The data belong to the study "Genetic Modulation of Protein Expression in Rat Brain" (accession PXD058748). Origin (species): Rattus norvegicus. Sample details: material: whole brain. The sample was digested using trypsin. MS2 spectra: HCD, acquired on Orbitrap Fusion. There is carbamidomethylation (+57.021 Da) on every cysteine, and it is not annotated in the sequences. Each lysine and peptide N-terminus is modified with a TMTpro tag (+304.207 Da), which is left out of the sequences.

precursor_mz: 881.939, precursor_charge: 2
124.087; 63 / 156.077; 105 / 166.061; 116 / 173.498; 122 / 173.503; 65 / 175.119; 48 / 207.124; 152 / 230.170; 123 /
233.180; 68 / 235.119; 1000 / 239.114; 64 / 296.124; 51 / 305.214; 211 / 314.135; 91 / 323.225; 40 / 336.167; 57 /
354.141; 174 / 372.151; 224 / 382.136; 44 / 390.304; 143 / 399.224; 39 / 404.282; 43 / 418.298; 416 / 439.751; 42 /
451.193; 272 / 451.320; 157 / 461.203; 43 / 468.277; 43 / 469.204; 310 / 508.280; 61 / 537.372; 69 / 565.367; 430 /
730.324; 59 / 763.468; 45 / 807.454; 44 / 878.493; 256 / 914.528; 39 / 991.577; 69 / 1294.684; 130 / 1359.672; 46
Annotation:
y3: 372.151
y4: 469.204
b1: 418.298
b2: 565.367
b4: 763.468
b5: 878.493
b6: 991.577
b9: 1294.684
y3-H2O: 354.141
y4-H2O: 451.193
a1: 390.304
a2: 537.372
int(PH-CO): 207.124
int(PH): 235.119
int(HT): 239.114
int(PTD-H2O): 296.124
int(PTD): 314.135
int(PHT): 336.167
int(FPTD): 461.203
whole tag: 305.214
Putative peptide: LFPTDITSDPHTD, 90%
Molecular formula: C72[13C]7H120N16[15N]2O27 | Theoretical neutral mass: 1761.8746 Da | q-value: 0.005